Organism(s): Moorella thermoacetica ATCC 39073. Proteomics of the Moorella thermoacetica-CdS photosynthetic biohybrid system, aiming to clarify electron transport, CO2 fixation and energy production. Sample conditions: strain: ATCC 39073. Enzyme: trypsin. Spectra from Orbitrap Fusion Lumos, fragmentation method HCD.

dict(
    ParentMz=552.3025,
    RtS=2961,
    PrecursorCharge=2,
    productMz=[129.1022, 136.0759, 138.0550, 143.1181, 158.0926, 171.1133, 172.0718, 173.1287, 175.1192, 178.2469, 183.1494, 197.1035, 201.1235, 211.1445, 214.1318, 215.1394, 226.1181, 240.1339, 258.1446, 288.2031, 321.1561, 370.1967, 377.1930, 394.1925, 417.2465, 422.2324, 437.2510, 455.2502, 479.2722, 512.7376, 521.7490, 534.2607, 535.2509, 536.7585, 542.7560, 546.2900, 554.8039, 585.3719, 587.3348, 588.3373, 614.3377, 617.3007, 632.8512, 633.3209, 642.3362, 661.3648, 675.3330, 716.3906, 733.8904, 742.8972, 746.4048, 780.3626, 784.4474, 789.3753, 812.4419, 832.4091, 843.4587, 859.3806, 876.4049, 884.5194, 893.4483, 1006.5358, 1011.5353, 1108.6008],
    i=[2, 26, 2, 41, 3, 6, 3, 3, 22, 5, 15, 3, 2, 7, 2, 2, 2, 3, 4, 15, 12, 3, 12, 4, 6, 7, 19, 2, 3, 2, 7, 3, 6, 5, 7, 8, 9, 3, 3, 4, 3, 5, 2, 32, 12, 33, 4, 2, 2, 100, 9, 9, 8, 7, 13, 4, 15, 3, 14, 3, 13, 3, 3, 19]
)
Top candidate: PILYGGAQER (70%) / another sequence or form (30%)
Peaks accounted for:
136.0759	immonium Y
175.1192	y1
183.1494	a2
893.4483	y8
780.3626	y7
211.1445	b2
617.3007	y6
1006.5358	y9
158.0926	y1-17